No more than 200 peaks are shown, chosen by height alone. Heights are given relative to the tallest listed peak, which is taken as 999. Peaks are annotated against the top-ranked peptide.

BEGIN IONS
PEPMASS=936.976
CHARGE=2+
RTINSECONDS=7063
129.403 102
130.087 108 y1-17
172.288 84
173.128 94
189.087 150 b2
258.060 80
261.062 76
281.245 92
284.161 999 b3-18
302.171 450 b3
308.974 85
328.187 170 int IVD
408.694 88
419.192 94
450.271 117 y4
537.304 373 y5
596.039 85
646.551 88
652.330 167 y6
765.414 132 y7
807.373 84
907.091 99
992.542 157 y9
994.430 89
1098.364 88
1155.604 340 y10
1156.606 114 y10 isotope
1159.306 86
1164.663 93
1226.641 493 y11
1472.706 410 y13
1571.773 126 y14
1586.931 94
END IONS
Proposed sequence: TSIVDMAYNLIDSGFVK
ID confidence: confident
Modifications: none
Formula: C84H133N19O27S
Theoretical neutral mass: 1871.9339 Da
Explained intensity: 73%
Bonds covered: 10 of 16
Observed mass: 1871.937 Da
Order not fixed by the main ion series: T1-S2, D5-M6, N9-L10, G14-K17

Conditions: Proteolysis was carried out with trypsin. The data come from Q Exactive.